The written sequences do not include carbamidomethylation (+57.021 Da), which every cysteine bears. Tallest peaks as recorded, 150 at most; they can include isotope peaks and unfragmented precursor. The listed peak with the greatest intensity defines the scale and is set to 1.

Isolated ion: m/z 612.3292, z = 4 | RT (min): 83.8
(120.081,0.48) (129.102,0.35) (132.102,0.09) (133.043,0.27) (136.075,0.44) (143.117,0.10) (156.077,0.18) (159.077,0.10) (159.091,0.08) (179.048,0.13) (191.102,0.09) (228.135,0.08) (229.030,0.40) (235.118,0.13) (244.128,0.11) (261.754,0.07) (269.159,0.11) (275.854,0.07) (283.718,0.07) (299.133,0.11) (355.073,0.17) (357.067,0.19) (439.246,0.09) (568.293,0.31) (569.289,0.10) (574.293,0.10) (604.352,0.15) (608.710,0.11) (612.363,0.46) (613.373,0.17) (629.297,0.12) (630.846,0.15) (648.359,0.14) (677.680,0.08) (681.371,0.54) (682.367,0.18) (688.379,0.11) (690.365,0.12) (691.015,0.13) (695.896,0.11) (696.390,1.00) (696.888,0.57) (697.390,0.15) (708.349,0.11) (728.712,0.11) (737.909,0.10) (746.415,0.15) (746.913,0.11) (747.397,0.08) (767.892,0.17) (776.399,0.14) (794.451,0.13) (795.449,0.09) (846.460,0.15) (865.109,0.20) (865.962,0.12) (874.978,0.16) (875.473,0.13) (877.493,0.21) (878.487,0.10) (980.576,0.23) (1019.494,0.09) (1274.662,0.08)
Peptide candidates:
* PHLGYILTCPSNLGTGLRAGVHI, probability 0.90
Mods: only the fixed ones
Theoretical neutral mass: 2445.2951 Da
Precursor error: -3.0 ppm
Bond coverage: 10 of 22
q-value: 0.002
Measured neutral mass: 2445.288 Da
Specificity: one end was not made by the enzyme
Peaks accounted for: y1 = 132.102, imm. C(cam) = 133.043, imm. Y = 136.075, AGV internal = 228.135, b2 = 235.118, y2 = 269.159, PSN internal = 299.133, b8-H2O 2+ = 439.246, b5 = 568.293, y12 2+ = 604.352, b6 = 681.371, y14 2+ = 696.390, y14 2+ iso1 = 696.888, y14 2+ iso2 = 697.390, y15-NH3 2+ = 767.892, y15 2+ = 776.399, b7 = 794.451, b7 iso1 = 795.449, b8-H2O = 877.493, y10 = 980.576

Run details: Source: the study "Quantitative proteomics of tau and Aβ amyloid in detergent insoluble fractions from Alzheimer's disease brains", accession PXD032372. The origin of the sample is Homo sapiens. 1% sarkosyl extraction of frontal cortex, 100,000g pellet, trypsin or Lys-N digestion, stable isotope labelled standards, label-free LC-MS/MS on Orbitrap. Conditions of this sample: material: frontal cortex; clinical group: Alzheimer's disease. The sample was digested using Lys-N. The instrument in this experiment was Orbitrap Eclipse; ions were fragmented by HCD.